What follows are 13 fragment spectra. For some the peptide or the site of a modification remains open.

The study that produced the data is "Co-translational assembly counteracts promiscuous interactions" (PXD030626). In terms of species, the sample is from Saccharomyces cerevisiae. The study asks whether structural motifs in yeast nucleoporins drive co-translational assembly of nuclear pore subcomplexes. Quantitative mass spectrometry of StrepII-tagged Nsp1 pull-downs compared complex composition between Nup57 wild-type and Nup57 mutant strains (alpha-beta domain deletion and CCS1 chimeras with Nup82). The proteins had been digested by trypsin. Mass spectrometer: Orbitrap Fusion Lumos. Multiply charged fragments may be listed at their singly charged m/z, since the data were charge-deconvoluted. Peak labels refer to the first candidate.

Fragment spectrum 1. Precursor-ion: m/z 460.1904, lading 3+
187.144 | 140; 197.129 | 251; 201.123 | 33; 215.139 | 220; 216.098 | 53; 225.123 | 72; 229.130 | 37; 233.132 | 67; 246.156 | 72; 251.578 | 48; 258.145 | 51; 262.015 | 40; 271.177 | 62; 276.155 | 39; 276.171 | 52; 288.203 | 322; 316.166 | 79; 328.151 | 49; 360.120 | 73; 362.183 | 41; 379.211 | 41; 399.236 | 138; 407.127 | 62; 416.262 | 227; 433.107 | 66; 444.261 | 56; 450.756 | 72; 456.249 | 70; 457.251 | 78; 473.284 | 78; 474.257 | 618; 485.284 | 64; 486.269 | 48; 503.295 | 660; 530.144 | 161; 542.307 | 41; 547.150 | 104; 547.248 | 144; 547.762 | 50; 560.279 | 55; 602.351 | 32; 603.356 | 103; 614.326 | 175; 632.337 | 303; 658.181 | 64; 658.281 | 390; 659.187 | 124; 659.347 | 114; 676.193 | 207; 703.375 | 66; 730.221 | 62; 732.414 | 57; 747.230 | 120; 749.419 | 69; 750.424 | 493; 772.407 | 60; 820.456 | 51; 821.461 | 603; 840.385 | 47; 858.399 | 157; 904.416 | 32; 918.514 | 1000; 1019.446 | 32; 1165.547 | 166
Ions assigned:
- y2 +LR, 288.203
- y3 +Q, 416.262
- y4 +S, 503.295
- y5 +E, 632.337
- y6 +A, 703.375
- b3 +E[Cation:Fe]IH, 433.107
- b4 +N, 547.150
- b5 +E, 676.193
- b6 +A, 747.230
- y2-NH3, 271.177
- y3-NH3, 399.236
- y4-H2O, 485.284
- y4-NH3, 486.269
- y5-H2O, 614.326
- b5-H2O, 658.181
Match: EIHNEAESQLR + an iron(III) ion in place of three protons (+52.911 Da) (site open) [probable]
Species: Saccharomyces cerevisiae

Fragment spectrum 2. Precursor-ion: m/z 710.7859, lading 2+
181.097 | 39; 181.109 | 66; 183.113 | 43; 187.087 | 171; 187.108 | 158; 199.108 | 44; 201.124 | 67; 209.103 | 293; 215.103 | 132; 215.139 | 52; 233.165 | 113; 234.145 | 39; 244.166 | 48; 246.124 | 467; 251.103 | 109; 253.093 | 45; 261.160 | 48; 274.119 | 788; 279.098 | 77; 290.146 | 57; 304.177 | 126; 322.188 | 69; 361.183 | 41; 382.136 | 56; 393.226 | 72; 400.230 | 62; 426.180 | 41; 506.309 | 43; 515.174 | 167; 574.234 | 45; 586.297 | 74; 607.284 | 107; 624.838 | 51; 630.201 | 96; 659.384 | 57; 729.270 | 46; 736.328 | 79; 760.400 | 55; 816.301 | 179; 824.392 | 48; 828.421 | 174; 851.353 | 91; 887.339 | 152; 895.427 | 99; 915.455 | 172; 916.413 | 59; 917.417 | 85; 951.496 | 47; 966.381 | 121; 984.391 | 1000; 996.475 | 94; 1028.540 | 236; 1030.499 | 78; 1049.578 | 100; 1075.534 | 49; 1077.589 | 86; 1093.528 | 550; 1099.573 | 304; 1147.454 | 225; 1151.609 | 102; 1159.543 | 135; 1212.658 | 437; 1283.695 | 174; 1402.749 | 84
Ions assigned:
- y4, 515.174
- y5 +D, 630.201
- y6 +V, 729.270
- y7 +S, 816.301
- y8 +A, 887.339
- y9 +P, 984.391
- y10 +Y, 1147.454
- y10^2+, 574.234
- b2 +SW, 274.119
- y9-H2O, 966.381
- a2, 246.124
- internal-DHE, 382.136
- internal-PASVDH, 607.284
Match: SWYPASVDHEDD [confident]
Backbone bonds with an ion: 7 of 11 | Species: Saccharomyces cerevisiae

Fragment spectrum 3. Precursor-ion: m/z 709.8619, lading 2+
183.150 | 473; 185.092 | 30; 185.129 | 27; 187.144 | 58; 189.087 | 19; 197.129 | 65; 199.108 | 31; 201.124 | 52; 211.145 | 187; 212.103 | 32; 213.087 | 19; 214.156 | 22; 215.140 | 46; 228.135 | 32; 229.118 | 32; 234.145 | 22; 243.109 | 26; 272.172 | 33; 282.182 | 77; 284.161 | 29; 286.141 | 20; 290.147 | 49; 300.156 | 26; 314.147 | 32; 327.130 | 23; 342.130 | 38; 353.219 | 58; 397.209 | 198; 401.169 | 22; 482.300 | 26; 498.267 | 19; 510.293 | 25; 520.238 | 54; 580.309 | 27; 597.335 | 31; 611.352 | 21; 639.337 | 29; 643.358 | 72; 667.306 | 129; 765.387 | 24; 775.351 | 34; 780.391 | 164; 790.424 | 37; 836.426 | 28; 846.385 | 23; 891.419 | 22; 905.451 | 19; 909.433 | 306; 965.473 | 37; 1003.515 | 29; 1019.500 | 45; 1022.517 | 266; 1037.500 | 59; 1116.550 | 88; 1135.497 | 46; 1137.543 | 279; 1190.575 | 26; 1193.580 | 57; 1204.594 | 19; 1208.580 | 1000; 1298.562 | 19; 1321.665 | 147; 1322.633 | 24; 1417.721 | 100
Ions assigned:
- y2 +DR, 290.147
- y4 +TE, 520.238
- y5 +F, 667.306
- y6 +L, 780.391
- y7 +E, 909.433
- y8 +I, 1022.517
- y9 +D, 1137.543
- y10 +A, 1208.580
- y11 +I, 1321.665
- b2 +PI, 211.145
- b3 +A, 282.182
- b4 +D, 397.209
- b5 +I, 510.293
- b6 +E, 639.337
- y7-H2O, 891.419
- y10-H2O, 1190.575
- a2, 183.150
- a5, 482.300
- internal-IA, 185.129
- internal-DI-CO, 201.124
- internal-DI, 229.118
- internal-IAD, 300.156
Match: PIADIELFTEDR [confident]
Backbone bonds with an ion: 9 of 11 | Species: Saccharomyces cerevisiae

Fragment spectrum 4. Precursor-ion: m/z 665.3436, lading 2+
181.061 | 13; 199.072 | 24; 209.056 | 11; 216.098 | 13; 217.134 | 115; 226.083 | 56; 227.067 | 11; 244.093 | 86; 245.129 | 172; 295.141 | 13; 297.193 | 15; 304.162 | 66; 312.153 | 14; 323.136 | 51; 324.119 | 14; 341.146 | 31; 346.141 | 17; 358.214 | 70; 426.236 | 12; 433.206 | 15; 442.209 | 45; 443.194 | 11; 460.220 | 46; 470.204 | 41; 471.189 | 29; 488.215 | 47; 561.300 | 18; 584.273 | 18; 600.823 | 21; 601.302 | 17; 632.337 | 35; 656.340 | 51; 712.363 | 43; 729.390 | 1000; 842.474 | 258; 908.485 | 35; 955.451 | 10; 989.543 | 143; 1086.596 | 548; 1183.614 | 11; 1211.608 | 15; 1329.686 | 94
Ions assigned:
- y2 +ER, 304.162
- y3 +E, 433.206
- y4 +K, 561.300
- y5 +A, 632.337
- y6 +P, 729.390
- y7 +L, 842.474
- y8 +F, 989.543
- y9 +P, 1086.596
- y10^2+ +N, 600.823
- b2 +EN, 244.093
- b3 +P, 341.146
- b4 +F, 488.215
- b5 +L, 601.302
- y6-NH3, 712.363
- y10-NH3, 1183.614
- b2-H2O, 226.083
- b2-NH3, 227.067
- b3-H2O, 323.136
- b3-NH3, 324.119
- b4-H2O, 470.204
- b4-NH3, 471.189
- b5-NH3, 584.273
- a2, 216.098
- a4, 460.220
- prec-H2O^2+, 656.340
- prec, 1329.686
- internal-PF-CO, 217.134
- internal-PF, 245.129
- internal-PAK, 297.193
- internal-PFL, 358.214
- internal-PAKE, 426.236
Match: ENPFLPAKEER [confident]
Backbone bonds with an ion: 9 of 10 | Species: Saccharomyces cerevisiae

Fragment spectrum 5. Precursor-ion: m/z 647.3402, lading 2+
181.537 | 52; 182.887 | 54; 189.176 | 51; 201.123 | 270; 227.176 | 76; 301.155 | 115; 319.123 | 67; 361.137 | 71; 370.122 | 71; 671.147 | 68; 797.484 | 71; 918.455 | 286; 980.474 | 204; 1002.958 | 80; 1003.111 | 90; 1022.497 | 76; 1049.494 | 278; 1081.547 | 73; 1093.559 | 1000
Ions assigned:
- y8, 980.474
- y9 +I, 1093.559
- b2 +TV, 201.123
- b8, 918.455
- b9 +M, 1049.494
- y2-H2O, 227.176
Match: TVIENPLEMLL and a sodium ion in place of a proton (+21.982 Da), position not fixed by the fragments [possible]

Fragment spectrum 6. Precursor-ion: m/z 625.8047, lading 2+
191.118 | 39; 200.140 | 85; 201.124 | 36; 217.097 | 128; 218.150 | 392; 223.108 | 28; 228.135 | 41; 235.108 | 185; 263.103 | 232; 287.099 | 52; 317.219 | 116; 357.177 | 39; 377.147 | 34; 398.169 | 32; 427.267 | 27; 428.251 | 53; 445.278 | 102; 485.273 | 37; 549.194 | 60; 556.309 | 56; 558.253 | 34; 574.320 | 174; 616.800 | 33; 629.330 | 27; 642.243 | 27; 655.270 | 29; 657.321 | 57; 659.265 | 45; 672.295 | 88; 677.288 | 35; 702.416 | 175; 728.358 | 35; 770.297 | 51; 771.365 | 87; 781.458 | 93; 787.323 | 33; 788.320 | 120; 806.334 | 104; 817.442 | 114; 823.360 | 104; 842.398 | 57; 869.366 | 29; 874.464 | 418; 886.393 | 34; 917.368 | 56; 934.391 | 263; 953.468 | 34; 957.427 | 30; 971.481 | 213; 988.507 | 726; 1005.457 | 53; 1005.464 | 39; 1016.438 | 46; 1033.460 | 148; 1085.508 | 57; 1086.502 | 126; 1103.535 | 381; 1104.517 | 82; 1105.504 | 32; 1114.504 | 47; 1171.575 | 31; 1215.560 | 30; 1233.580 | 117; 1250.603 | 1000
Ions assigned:
- y2 +AK, 218.150
- y3 +V, 317.219
- y4 +Q, 445.278
- y5 +E, 574.320
- y6 +K, 702.416
- y7 +D, 817.442
- y8 +G, 874.464
- y9 +N, 988.507
- y10 +D, 1103.535
- b2 +FD, 263.103
- b3 +N, 377.147
- b5 +GD, 549.194
- b6 +K, 677.288
- b7 +E, 806.334
- b8 +Q, 934.391
- b9 +V, 1033.460
- y2-H2O, 200.140
- y2-NH3, 201.124
- y4-H2O, 427.267
- y4-NH3, 428.251
- y5-H2O, 556.309
- y9-NH3, 971.481
- b7-H2O, 788.320
- b8-NH3, 917.368
- b9-NH3, 1016.438
- a2, 235.108
- a9, 1005.464
- prec-H2O^2+, 616.800
- prec, 1250.603
- internal-QV, 228.135
- internal-DNG, 287.099
- internal-EQV, 357.177
- internal-KEQV, 485.273
Match: FDNGDKEQVAK [confident]
Backbone bonds with an ion: 9 of 10 | Species: Saccharomyces cerevisiae

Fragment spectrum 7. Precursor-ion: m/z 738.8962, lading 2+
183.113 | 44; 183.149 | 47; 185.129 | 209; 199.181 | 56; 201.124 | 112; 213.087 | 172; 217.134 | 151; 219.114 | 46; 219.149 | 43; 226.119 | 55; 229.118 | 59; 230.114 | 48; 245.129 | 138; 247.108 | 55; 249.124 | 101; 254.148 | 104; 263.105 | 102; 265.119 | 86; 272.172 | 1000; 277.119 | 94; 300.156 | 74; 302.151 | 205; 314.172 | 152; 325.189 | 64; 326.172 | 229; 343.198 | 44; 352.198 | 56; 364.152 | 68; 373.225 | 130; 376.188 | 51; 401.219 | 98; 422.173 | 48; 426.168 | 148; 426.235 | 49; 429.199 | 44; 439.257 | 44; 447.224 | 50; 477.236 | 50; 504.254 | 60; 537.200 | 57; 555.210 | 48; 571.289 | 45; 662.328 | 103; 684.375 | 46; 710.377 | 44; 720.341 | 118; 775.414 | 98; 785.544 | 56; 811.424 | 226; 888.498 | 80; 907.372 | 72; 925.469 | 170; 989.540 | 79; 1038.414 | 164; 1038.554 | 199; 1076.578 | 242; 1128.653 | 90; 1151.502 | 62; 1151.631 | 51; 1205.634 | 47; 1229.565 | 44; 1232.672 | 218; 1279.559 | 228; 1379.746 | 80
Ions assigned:
- y2 +PR, 272.172
- y6, 662.328
- y7 +I, 775.414
- y8 +L, 888.498
- y9 +T, 989.540
- y10 +S, 1076.578
- y12 +GV, 1232.672
- y13 +F, 1379.746
- b2 +PF, 245.129
- b3 +G, 302.151
- b4 +V, 401.219
- b12, 1205.634
- b6-H2O, 571.289
- b7-H2O, 684.375
- a2, 217.134
- a4, 373.225
Match: PFGVSTLIAGFDPR [confident]
Backbone bonds with an ion: 9 of 13 | Species: Saccharomyces cerevisiae

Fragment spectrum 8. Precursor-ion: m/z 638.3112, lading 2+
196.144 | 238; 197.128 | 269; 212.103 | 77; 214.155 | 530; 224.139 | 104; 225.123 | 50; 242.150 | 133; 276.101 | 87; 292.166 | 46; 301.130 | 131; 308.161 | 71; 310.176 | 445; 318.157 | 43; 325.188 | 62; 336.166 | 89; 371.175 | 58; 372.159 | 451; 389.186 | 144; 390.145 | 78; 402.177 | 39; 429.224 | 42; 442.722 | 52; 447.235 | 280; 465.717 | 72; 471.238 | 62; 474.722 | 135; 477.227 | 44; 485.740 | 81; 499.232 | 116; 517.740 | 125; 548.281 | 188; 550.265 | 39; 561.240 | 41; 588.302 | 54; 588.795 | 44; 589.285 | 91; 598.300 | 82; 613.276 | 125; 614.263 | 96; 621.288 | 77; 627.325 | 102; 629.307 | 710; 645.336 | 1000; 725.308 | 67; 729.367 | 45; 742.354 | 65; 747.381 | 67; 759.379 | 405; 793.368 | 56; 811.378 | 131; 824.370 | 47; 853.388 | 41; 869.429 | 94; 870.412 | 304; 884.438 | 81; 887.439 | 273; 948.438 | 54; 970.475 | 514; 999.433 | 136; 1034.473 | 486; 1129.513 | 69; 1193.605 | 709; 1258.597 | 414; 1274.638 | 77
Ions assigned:
- y2 +YK, 310.176
- y3 +H, 447.235
- y4 +T, 548.281
- y5 +P, 645.336
- y6 +N, 759.379
- y7 +Q, 887.439
- y8 +M[Oxidation], 1034.473
- y8^2+, 517.740
- b2 +QI, 242.150
- b3 +M[Oxidation], 389.186
- b9, 1129.513
- y2-H2O, 292.166
- y3-H2O, 429.224
- y5-H2O, 627.325
- y6-NH3, 742.354
- y7-H2O, 869.429
- y7-NH3, 870.412
- y8-CH4SO, 970.475
- y8-CH4SO^2+, 485.740
- b2-H2O, 224.139
- b2-NH3, 225.123
- b3-CH4SO, 325.188
- b3-H2O, 371.175
- b3-NH3, 372.159
- b4-H2O, 499.232
- b5-H2O, 613.276
- b5-NH3, 614.263
- b7-H2O, 811.378
- b8-H2O, 948.438
- b8-H2O^2+, 474.722
- a2, 214.155
- prec-H2O^2+, 629.307
- internal-NP, 212.103
- internal-M[Oxidation]Q, 276.101
- internal-HY, 301.130
- internal-PTH-H2O, 318.157
- internal-PTH, 336.166
- internal-M[Oxidation]QN, 390.145
- internal-THY, 402.177
Match: QIM[Oxidation]QNPTHYK [confident]
Backbone bonds with an ion: 8 of 9 | Species: Saccharomyces cerevisiae

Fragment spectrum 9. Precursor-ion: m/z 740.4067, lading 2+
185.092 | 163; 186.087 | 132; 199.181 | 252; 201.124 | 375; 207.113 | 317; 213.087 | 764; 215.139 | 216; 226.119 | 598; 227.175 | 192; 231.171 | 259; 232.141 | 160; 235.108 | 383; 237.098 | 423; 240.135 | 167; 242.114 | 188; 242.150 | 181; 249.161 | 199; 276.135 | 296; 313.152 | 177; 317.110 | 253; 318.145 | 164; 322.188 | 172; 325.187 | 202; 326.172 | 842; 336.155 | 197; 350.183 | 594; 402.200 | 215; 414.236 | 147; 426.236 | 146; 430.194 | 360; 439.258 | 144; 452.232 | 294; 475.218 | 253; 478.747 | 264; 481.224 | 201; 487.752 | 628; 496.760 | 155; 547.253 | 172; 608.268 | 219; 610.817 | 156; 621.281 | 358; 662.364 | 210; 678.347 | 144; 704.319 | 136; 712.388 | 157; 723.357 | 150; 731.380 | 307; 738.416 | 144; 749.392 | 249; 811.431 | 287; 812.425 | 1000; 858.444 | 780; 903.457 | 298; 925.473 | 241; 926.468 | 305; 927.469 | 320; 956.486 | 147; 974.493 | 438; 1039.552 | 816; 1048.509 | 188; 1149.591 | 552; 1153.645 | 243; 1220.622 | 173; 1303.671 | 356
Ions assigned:
- y2 +LV, 231.171
- b2 +YA, 235.108
- b3 +T, 336.155
- b7, 678.347
- b3-H2O, 318.145
- b6-H2O, 547.253
- b8-H2O, 731.380
- b10-H2O, 903.457
- b11-H2O, 974.493
- a2, 207.113
Match: YATASAIAATAVASLV [probable]
Backbone bonds with an ion: 4 of 15

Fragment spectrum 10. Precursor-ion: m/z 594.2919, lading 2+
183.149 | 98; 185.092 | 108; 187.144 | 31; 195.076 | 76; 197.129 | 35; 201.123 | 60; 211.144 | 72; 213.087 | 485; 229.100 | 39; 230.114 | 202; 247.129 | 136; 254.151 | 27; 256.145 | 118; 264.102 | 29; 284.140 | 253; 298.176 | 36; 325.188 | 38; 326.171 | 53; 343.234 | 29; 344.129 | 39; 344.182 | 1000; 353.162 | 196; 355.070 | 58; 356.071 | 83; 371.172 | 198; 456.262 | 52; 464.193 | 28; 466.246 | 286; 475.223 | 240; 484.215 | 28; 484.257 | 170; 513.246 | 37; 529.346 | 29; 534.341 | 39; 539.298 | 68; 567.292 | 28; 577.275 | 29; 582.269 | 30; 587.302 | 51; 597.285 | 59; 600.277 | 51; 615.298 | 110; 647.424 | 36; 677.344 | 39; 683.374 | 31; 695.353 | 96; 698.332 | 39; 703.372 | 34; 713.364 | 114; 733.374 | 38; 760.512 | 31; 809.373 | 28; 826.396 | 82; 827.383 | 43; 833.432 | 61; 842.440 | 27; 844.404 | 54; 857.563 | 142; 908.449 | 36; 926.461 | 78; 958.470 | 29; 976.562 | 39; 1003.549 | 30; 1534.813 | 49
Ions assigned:
- y2 +DL, 247.129
- y3 +P, 344.182
- y4 +M, 475.223
- y8, 958.470
- b2 +TQ, 230.114
- b4 +PW, 513.246
- b5 +S, 600.277
- b6 +I, 713.364
- b7 +M, 844.404
- y3-H2O, 326.171
- b2-NH3, 213.087
- b5-H2O, 582.269
- b6-H2O, 695.353
- b7-H2O, 826.396
- b7-NH3, 827.383
- internal-SI, 201.123
- internal-MP, 229.100
- internal-PW-CO, 256.145
- internal-PW, 284.140
- internal-MPD, 344.129
- internal-PWS-H2O, 353.162
- internal-PWS, 371.172
- internal-PWSI, 484.257
- internal-PWSIM, 615.298
Match: TQPWSIMPDL [confident]
Backbone bonds with an ion: 6 of 9

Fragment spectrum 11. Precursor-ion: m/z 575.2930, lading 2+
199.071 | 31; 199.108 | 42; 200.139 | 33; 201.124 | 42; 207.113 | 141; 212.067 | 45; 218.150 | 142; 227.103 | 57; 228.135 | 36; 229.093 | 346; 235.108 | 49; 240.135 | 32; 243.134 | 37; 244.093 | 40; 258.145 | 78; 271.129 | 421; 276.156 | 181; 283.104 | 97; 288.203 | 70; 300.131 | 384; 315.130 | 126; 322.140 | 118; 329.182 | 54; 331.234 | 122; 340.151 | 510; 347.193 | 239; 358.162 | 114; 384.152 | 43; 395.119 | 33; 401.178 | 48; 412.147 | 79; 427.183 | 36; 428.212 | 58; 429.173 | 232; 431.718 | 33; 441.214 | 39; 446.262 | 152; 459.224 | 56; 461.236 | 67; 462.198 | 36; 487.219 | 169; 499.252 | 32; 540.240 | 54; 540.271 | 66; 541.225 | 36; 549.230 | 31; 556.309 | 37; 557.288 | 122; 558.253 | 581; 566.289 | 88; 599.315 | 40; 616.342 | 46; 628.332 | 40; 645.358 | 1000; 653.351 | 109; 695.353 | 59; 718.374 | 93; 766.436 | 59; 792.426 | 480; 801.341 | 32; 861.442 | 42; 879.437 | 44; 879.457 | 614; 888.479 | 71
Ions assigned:
- y2 +AK, 218.150
- y3 +L, 331.234
- y4 +D, 446.262
- y6 +AQ, 645.358
- y7 +F, 792.426
- y8 +S, 879.457
- b2 +[Formyl]-LE, 271.129
- b3 +S, 358.162
- y2-H2O, 200.139
- y2-NH3, 201.124
- y5-H2O, 556.309
- y5-NH3, 557.288
- y6-NH3, 628.332
- y8-H2O, 861.442
- y8-NH3^2+, 431.718
- b3-H2O, 340.151
- b4-H2O, 487.219
- b5-H2O, 558.253
- b7-H2O, 801.341
- a2, 243.134
- prec-H2O^2+, 566.289
- internal-SF-CO, 207.113
- internal-SF, 235.108
- internal-QD, 244.093
- internal-AQD, 315.130
- internal-AQDL, 428.212
- internal-FAQD, 462.198
Match: [Formyl]-LESFAQDLAK [probable]
Backbone bonds with an ion: 6 of 9 | Species: Saccharomyces cerevisiae

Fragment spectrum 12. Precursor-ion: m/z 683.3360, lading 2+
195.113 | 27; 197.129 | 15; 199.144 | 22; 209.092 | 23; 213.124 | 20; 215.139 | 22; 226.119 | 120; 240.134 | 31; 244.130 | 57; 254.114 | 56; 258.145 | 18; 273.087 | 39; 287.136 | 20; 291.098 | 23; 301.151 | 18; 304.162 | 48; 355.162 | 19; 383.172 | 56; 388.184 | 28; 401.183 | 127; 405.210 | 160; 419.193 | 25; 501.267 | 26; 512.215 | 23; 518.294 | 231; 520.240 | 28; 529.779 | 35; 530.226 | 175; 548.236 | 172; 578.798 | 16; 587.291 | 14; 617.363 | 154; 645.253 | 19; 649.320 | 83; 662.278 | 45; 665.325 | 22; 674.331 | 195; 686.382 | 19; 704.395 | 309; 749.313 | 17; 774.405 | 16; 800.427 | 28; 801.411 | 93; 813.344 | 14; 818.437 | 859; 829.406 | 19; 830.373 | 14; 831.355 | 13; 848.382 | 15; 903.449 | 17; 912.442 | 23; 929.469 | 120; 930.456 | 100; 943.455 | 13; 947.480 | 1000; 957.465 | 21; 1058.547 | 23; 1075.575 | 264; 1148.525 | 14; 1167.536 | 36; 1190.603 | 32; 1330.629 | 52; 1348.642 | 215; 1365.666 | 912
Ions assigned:
- y2 +ER, 304.162
- y3 +T, 405.210
- y4 +L, 518.294
- y5 +V, 617.363
- y6 +S, 704.395
- y7 +N, 818.437
- y8 +E, 947.480
- y9 +K, 1075.575
- y10 +D, 1190.603
- b2 +[Formyl]-FD, 291.098
- b3 +K, 419.193
- b4 +E, 548.236
- b5 +N, 662.278
- b6 +S, 749.313
- b7 +V, 848.382
- y2-NH3, 287.136
- y3-NH3, 388.184
- y4-NH3, 501.267
- y6-H2O, 686.382
- y7-H2O, 800.427
- y7-NH3, 801.411
- y8-H2O, 929.469
- y8-NH3, 930.456
- y9-NH3, 1058.547
- y9-NH3^2+, 529.779
- y10-NH3^2+, 587.291
- b2-H2O, 273.087
- b3-H2O, 401.183
- b4-H2O, 530.226
- b5-NH3, 645.253
- b7-H2O, 830.373
- b7-NH3, 831.355
- b8-H2O, 943.455
- a4, 520.240
- prec-H2O^2+, 674.331
- prec, 1365.666
- internal-LT-H2O, 197.129
- internal-LT, 215.139
- internal-KE-H2O, 240.134
- internal-DK, 244.130
- internal-KE, 258.145
- internal-NSV, 301.151
Match: [Formyl]-FDKENSVLTER [probable]
Backbone bonds with an ion: 9 of 10 | Species: Saccharomyces cerevisiae

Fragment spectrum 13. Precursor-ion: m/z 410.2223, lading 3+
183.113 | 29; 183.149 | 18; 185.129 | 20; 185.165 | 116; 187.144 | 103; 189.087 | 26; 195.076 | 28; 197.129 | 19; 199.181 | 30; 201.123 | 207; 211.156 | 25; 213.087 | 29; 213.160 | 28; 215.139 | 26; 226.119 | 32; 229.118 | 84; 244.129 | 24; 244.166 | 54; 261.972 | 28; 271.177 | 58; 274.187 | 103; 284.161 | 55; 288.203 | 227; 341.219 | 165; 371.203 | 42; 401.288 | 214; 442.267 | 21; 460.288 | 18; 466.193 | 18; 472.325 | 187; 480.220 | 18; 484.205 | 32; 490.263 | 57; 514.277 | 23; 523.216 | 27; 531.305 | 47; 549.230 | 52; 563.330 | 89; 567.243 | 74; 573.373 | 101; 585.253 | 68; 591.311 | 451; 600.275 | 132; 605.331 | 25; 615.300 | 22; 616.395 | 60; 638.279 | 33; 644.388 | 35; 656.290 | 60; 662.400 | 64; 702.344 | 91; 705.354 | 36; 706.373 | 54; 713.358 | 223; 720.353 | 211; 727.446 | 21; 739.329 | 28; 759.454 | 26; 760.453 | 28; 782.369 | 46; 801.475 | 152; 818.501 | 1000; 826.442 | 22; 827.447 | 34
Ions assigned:
- y2 +LR, 288.203
- y3 +I, 401.288
- y4 +A, 472.325
- y5 +T, 573.373
- b4, 484.205
- b5 +T, 585.253
- b6 +A, 656.290
- y2-NH3, 271.177
- y7-H2O, 727.446
- b4-H2O, 466.193
- b5-H2O, 567.243
- b6-H2O, 638.279
- b7-H2O, 739.329
- a2, 213.087
- internal-ATA-H2O, 226.119
- internal-ATA, 244.129
Match: [Glu->pyro-Glu]-EEDKTATAILR [likely]